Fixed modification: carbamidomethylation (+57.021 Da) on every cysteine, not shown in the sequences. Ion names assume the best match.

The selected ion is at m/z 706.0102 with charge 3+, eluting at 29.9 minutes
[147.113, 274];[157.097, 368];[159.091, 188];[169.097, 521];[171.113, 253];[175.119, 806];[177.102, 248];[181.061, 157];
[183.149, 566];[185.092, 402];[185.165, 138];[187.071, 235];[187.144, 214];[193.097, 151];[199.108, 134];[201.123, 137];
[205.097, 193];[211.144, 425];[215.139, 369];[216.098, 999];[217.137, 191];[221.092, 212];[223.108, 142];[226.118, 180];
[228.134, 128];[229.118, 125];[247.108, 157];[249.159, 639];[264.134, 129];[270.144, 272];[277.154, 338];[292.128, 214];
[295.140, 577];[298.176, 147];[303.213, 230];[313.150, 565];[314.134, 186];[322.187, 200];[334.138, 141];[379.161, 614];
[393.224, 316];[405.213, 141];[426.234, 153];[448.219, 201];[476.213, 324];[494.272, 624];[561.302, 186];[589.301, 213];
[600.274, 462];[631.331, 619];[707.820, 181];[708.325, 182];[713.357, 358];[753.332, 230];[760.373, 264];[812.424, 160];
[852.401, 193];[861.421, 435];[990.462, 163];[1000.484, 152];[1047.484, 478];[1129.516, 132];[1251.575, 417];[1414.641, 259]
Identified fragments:
175.12 → y1
183.15 → a2
211.14 → b2
295.14 → int. PSQ-H2O
298.18 → b3
313.15 → int. PSQ
322.19 → y2
334.14 → int. FGE
379.16 → int. SQY
393.22 → y3
405.21 → int. QYL
426.23 → b4
476.21 → int. PSQY
494.27 → y4
561.30 → a5
589.30 → b5
631.33 → y5
707.82 → y12²⁺
708.33 → y12²⁺ iso1
760.37 → y6
861.42 → y7
990.46 → y8
1047.48 → y9
1251.58 → y11
1414.64 → y12
Call: LPSQYLYGFGETEHTAFR - 0.99
Calculated mass: 2115.0062 Da; Precursor error: +1.2 ppm; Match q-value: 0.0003; Residues the ladder does not order: L1-P2, G8-F9

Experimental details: Digestion of the proteins employed trypsin. The measurements used Q Exactive as the mass spectrometer and HCD for fragmentation.